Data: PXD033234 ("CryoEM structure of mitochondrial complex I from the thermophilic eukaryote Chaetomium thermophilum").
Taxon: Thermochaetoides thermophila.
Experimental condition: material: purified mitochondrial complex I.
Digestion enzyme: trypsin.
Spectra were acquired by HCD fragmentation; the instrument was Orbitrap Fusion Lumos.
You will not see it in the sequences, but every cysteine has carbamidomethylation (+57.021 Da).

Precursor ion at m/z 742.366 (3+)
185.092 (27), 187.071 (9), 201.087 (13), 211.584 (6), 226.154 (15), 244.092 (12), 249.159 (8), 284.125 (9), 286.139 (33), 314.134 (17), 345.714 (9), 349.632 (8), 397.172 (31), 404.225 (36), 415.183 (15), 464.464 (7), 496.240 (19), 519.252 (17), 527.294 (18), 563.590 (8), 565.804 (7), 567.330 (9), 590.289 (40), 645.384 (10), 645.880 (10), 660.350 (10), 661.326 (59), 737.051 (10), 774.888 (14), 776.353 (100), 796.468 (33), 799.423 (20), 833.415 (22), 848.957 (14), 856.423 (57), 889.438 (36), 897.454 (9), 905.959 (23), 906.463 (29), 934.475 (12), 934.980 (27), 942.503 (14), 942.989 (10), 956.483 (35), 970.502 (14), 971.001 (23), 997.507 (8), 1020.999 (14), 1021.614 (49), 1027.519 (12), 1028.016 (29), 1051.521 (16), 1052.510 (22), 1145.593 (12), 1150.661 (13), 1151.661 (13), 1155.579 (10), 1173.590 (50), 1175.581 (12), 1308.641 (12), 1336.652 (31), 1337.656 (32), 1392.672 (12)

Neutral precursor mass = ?
Applying (m/z − 1.00728) × 3 yields 2224.076 Da.

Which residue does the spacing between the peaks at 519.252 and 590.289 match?
A residue mass of 71.037, that of alanine (A), matches the observed gap of 71.037.

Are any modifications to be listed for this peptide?
Yes, as follows: acetylation on the N-terminus.

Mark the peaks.
y3+ +TQR 404.225
y4+ +D 519.252
y5+ +A 590.289
y6+ +A 661.326
y7+ +D 776.353
y8+ +I 889.438
y9+ +Y 1052.510
y13+ 1392.672
y14++ +R 774.888
y15++ +Y 856.423
y16++ +V 905.959
y17++ +T 956.483
y18++ +E 1020.999
b2+ +(ac)-AA 185.092
b3+ +E 314.134
b4+ +T 415.183
b7+ +VYR 833.415
b11+ 1173.590
b12+ +Y 1336.652
b4-H2O+ 397.172
b5-H2O+ 496.240
b11-H2O+ 1155.579
a3+ 286.139
a11+ 1145.593
internal DA 187.071
internal AE 201.087
y16++ isotope 906.463
b12+ isotope 1337.656

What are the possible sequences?
(ac)-AAETVYRPATAYIDAADTQR
ID confidence: very high
Alternatives: none close

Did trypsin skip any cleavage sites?
No site was missed.

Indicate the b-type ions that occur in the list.
b2, b3, b4, b7, b11 and b12.